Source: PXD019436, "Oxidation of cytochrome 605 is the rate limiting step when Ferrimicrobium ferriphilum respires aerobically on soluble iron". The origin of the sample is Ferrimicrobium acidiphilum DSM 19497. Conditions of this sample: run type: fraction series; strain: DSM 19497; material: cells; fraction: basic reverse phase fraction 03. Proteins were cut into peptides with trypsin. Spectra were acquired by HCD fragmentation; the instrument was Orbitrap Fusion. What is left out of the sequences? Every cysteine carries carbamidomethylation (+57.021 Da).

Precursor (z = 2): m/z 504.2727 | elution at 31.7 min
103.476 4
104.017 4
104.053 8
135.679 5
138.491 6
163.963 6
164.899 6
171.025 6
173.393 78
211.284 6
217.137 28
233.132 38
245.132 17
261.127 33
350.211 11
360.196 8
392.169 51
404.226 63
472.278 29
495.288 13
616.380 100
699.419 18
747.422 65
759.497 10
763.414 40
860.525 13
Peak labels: y4 (404.226) | y6 (616.380) | y7 (747.422) | b2 (261.127) | b3 (392.169) | a2 (233.132) | precursor-64^2 (472.278) | internal LM-28 (217.137) | internal LM (245.132) | immonium M (104.053)
What it could be:
1) M[+15.9949]LMLVATGR - 0.50
2) MLM[+15.9949]LVATGR - 0.40
These differ only in where the modification sits.
Taxon: Ferrimicrobium acidiphilum